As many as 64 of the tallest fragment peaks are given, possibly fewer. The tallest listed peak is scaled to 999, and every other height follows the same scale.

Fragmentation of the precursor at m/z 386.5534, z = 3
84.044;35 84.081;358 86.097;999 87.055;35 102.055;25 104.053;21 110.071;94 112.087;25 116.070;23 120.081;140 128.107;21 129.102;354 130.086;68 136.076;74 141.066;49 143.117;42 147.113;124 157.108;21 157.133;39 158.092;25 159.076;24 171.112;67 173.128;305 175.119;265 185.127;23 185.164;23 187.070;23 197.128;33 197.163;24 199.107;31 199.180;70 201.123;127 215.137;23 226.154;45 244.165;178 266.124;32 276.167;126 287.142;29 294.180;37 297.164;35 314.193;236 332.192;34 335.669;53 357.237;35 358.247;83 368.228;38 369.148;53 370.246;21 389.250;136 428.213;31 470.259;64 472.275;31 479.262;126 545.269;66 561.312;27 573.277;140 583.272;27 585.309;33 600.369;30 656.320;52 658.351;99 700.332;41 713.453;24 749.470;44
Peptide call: SLEDLKDLPK
Probability correct: 99%
Competing matches: none found
PTMs: none | Molecular formula: C51H88N12O18 | Intensity explained: 51% | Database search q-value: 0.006
Assigned peaks:
84.044;35(E-H2O immonium) 84.081;358(K-NH3 immonium) 86.097;999(L/I immonium) 87.055;35(unassigned) 102.055;25(E immonium) 104.053;21(unassigned) 110.071;94(unassigned) 112.087;25(unassigned) 116.070;23(unassigned) 120.081;140(unassigned) 128.107;21(unassigned) 129.102;354(y1-H2O) 130.086;68(y1-NH3) 136.076;74(unassigned) 141.066;49(unassigned) 143.117;42(unassigned) 147.113;124(y1) 157.108;21(unassigned) 157.133;39(unassigned) 158.092;25(unassigned) 159.076;24(unassigned) 171.112;67(unassigned) 173.128;305(a2) 175.119;265(unassigned) 185.127;23(unassigned) 185.164;23(unassigned) 187.070;23(unassigned) 197.128;33(unassigned) 197.163;24(unassigned) 199.107;31(unassigned) 199.180;70(unassigned) 201.123;127(b2) 215.137;23(unassigned) 226.154;45(y2-H2O) 244.165;178(y2) 266.124;32(unassigned) 276.167;126(unassigned) 287.142;29(unassigned) 294.180;37(unassigned) 297.164;35(unassigned) 314.193;236(unassigned) 332.192;34(unassigned) 335.669;53(unassigned) 357.237;35(unassigned) 358.247;83(unassigned) 368.228;38(unassigned) 369.148;53(unassigned) 370.246;21(unassigned) 389.250;136(unassigned) 428.213;31(unassigned) 470.259;64(y8-H2O++) 472.275;31(y4) 479.262;126(y8++) 545.269;66(unassigned) 561.312;27(unassigned) 573.277;140(unassigned) 583.272;27(unassigned) 585.309;33(unassigned) 600.369;30(y5) 656.320;52(unassigned) 658.351;99(unassigned) 700.332;41(unassigned) 713.453;24(y6) 749.470;44(unassigned)

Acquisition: The sample originates from Maribacter sp. MAR_2009_72. Experimental condition: strain: MAR_2009_72 (DSM 29384); material: cells; medium: HaHa_100V with 0.3 g/L casamino acids; treatment: galactose; dose: 2 g/L; time: harvest at OD600 0.25. Digestion: trypsin. These are HCD spectra acquired on Q Exactive HF.